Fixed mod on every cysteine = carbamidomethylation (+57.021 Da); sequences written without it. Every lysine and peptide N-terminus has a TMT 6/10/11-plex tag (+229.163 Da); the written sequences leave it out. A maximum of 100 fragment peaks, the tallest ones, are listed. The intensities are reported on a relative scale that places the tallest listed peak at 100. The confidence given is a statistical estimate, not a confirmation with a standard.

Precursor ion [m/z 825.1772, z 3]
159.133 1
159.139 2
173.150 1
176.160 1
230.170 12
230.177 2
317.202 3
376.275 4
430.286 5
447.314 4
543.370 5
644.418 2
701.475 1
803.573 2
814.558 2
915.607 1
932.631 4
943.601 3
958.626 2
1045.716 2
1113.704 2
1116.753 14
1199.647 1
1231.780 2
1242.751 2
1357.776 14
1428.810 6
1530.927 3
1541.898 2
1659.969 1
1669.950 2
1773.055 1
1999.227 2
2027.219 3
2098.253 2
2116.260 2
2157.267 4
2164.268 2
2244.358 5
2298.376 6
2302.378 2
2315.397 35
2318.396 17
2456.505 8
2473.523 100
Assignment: NKLEGLEDALQKAK, secure
Mods: only the fixed ones
Molecular formula: C99[13C]16H197N23[15N]4O31
Monoisotopic mass: 2472.5087 Da
Share of listed intensity explained: 66%
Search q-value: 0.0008
Measured neutral mass: 2472.510 Da
Peaks accounted for:
2473.523 → precursor
1357.776 → b8
1116.753 → y6
230.170 → whole tag
1428.810 → b9
430.286 → y2-NH3
376.275 → y1
932.631 → y4
447.314 → y2
943.601 → b4
2027.219 → b12
1530.927 → y10
1045.716 → y5
1242.751 → b7
1541.898 → b10
1231.780 → y7
814.558 → b3
1113.704 → b6
2098.253 → b13
1669.950 → b11
1999.227 → a12
701.475 → b2
915.607 → y4-NH3
1659.969 → y11
1773.055 → y12

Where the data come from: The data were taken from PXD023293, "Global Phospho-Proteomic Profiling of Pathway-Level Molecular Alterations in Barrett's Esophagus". Origin (species): Homo sapiens. Proteins were cut into peptides with trypsin. The instrument in this experiment was Q Exactive HF-X. The software merged each recognised isotope cluster into one peak at charge 1.